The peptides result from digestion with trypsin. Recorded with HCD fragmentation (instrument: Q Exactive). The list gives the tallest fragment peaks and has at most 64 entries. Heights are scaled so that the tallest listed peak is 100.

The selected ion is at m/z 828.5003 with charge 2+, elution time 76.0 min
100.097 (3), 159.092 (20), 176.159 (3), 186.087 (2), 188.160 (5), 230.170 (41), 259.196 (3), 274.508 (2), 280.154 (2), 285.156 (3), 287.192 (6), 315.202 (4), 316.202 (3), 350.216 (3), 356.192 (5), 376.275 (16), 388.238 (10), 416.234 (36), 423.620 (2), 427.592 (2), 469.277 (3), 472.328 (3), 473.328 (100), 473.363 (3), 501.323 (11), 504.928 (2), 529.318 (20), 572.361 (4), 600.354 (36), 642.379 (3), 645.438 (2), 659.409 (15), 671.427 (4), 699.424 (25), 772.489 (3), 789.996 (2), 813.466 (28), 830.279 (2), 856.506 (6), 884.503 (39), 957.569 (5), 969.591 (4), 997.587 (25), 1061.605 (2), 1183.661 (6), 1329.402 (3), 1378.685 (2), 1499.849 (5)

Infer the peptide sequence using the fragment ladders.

A neutral mass of 1654.986 Da follows from the precursor at m/z 828.5003 with charge 2+.

y ladder from the C-terminus, baseline water + proton = 19.018:
y1 376.275: +357.257 = K(+229.16)
y2 473.328: +97.053 = P
y3 659.409: +186.081 = W
y4 772.489: +113.080 = L/I
y6 957.569: +185.080 = possibly A + N, or G + Q
From the end of the y ladder to the whole peptide (MH+): 698.42 = an unread stretch

Reading from the N-terminal end, the b series starts at a proton (1.007):
b1 287.192: +286.185 = G with the terminal +229.16
b2 416.234: +129.042 = E
b3 529.318: +113.084 = L/I
b4 600.354: +71.036 = A
b5 699.424: +99.070 = V
b6 813.466: +114.042 = N
b7 884.503: +71.037 = A
b8 997.587: +113.084 = L/I
b9 1183.661: +186.074 = W
Taking water and the last b ion from MH+ leaves 454.32 = possibly K(+229.16) + P

The matched peptide reads [TMT6plex]-GEIAVNALWPK[TMT6plex] and has a calculated mass of 1654.981 Da. The mass differences alone cannot distinguish L from I.

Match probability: 99%
Annotated peaks: 473.328 = y2 | 230.170 = whole tag | 884.503 = b7 | 600.354 = b4 | 416.234 = b2 | 813.466 = b6 | 997.587 = b8 | 699.424 = b5 | 159.092 = imm. W | 529.318 = b3 | 376.275 = y1 | 659.409 = y3 | 501.323 = a3 | 388.238 = a2 | 1183.661 = b9 | 287.192 = b1 | 856.506 = a7 | 957.569 = y6 | 356.192 = internal AVNA | 572.361 = a4 | 969.591 = a8 | 671.427 = a5 | 259.196 = a1 | 642.379 = y3-NH3 | 772.489 = y4 | 285.156 = internal AVN | 186.087 = internal NA